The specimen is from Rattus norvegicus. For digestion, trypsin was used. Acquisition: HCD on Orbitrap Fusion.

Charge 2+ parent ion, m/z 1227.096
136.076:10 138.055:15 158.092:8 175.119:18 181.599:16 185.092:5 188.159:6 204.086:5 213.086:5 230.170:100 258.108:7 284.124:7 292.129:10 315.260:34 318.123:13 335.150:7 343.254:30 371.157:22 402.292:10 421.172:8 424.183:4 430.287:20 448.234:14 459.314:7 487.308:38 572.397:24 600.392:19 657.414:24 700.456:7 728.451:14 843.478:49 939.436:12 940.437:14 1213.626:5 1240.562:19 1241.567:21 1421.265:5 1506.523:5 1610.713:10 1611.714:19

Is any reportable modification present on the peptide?
Yes. On the peptide: a TMT 6/10/11-plex tag on the N-terminus and carbamidomethylation on C20.

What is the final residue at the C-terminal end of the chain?
R = arginine.

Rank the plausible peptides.
- (tmt)-LSGLGADPSADATEAYQELC(cam)R | secure

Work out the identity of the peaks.
175.12 y1
335.15 y2
448.23 y3
939.44 y7
1240.56 y10
1610.71 y14
343.25 b1
430.29 b2
487.31 b3
600.39 b4
657.41 b5
728.45 b6
843.48 b7
1213.63 b11
158.09 y1-NH3
318.12 y2-NH3
315.26 a1
402.29 a2
459.31 a3
572.40 a4
700.46 a6
185.09 internal PS
213.09 internal DP
258.11 internal QE
284.12 internal ADP
292.13 internal YQ
371.16 internal ADPS
421.17 internal YQE
136.08 Imm-Y
230.17 tag ion
940.44 y7 M+1
1241.57 y10 M+1